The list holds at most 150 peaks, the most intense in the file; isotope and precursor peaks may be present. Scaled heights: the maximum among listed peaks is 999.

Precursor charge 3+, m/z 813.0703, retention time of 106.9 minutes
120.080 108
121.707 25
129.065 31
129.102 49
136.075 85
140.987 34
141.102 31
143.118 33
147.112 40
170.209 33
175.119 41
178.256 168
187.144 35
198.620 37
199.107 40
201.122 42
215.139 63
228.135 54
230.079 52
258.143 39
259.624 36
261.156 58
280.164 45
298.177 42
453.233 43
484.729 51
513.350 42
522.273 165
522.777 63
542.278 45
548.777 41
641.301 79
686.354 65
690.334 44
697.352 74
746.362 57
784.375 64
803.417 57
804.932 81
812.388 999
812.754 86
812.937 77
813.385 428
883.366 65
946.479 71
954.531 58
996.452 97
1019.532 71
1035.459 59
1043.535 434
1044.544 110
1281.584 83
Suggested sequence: YM(ox)KWEEIVADLPSLLQEDNK
P(correct): 0.90
Elemental formula: C109H169N25O36S | Precursor error: +0.3 ppm | Share of listed intensity explained: 34% | Bond coverage: 8 of 19 | Order taken from the database: Y1-E6, V8-D10, S13-L14, L15-D18
What each peak is:
- 129.102: y1-H2O
- 136.075: Imm-Y
- 147.112: y1
- 201.122: internal SL
- 230.079: internal DN
- 261.156: y2
- 280.164: internal LPS-H2O
- 298.177: internal LPS
- 522.273: y9^2+
- 522.777: y9^2+ isotope
- 641.301: b10^2+
- 746.362: y6
- 883.366: b6
- 946.479: y8
- 996.452: b7
- 1043.535: y9
- 1044.544: y9 isotope
- 1281.584: b10

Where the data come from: Yeast (Saccharomyces cerevisiae) strains expressing HA-tagged Tom40 or a Tom40-18 variant were compared with a pdr5-deletion strain carrying the empty p426-ADH vector, four replicates each. The design likely probes proteins associated with the mitochondrial outer membrane translocase Tom40. Conditions of this sample: organism: Saccharomyces cerevisiae. Protein digestion was performed with trypsin. The fragments were produced by HCD.